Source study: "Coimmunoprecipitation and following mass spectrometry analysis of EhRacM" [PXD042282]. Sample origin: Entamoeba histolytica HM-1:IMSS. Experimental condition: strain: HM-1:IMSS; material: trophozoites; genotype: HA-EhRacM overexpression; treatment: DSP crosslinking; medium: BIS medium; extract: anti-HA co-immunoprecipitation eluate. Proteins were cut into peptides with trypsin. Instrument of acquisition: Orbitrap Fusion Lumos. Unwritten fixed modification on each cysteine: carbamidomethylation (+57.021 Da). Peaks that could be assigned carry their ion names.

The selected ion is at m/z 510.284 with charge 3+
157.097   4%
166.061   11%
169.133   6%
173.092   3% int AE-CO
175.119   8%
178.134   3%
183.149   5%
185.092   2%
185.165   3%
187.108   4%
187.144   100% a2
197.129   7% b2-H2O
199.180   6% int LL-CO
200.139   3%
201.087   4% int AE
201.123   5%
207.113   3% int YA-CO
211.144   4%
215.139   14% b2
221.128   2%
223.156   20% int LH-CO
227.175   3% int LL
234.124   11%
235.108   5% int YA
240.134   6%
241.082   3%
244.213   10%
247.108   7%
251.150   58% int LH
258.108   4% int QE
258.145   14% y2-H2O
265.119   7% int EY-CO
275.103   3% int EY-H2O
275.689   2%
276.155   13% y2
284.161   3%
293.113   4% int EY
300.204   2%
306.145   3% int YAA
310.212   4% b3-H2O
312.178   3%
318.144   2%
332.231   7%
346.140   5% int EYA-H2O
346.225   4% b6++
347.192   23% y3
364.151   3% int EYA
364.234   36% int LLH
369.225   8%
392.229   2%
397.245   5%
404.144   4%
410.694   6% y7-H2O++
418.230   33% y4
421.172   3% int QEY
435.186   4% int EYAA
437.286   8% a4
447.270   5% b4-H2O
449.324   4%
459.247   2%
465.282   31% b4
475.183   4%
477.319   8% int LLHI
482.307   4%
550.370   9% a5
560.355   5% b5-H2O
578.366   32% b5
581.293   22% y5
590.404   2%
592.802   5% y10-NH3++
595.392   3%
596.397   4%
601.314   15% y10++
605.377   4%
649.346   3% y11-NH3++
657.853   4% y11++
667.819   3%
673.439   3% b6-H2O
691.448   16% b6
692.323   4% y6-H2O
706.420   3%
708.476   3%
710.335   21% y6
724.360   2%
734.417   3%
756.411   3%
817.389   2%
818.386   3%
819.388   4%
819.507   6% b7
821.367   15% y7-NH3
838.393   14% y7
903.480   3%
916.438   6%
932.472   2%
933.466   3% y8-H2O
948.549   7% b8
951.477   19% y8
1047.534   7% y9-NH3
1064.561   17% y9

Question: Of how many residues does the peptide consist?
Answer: It contains 13 residues.

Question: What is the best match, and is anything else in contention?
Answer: TLLHIIQEYAAEK (99%)

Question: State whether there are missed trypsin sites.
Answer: None were missed.

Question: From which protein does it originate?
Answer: Diaphanous protein, putative (EHI_125300, C4M622), residues 971 to 983.